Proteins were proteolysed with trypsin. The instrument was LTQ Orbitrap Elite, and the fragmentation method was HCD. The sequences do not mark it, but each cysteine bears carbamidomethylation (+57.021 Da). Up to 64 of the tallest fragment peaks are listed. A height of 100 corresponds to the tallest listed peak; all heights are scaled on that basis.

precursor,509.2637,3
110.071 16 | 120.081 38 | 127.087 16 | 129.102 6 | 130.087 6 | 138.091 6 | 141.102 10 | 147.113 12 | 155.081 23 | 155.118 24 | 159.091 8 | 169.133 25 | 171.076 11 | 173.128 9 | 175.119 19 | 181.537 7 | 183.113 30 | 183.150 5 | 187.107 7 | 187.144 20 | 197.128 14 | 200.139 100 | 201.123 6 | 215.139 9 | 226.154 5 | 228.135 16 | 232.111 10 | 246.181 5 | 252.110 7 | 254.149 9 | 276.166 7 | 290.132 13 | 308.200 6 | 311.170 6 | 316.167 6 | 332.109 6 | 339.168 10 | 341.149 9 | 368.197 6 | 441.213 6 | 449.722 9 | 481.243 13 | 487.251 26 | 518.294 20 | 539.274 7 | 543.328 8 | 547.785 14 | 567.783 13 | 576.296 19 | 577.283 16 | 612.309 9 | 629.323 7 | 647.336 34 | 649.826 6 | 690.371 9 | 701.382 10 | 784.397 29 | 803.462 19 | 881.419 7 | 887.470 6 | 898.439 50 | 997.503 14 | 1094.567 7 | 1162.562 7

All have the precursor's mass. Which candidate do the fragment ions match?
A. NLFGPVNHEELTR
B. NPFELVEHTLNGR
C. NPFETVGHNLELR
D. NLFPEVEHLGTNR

A
Matched b and y ion counts: 13 for A, 1 for B, 1 for C and 4 for D.

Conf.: near certain, 99%
Peaks accounted for: 110.071 is H immonium, 120.081 is F immonium, 127.087 is internal GP-CO, 155.081 is internal GP, 169.133 is internal PV-CO, 175.119 is y1, 187.144 is internal LT-CO, 197.128 is internal PV, 200.139 is a2, 215.139 is internal LT, 228.135 is b2, 252.110 is internal NH, 254.149 is internal GPV, 276.166 is y2, 311.170 is internal PVN, 441.213 is y7-NH3++, 449.722 is y7++, 518.294 is y4, 539.274 is y9-NH3++, 547.785 is y9++, 567.783 is y10-NH3++, 576.296 is y10++, 629.323 is y5-H2O, 647.336 is y5, 649.826 is y11++, 784.397 is y6, 881.419 is y7-NH3, 898.439 is y7, 997.503 is y8, 1094.567 is y9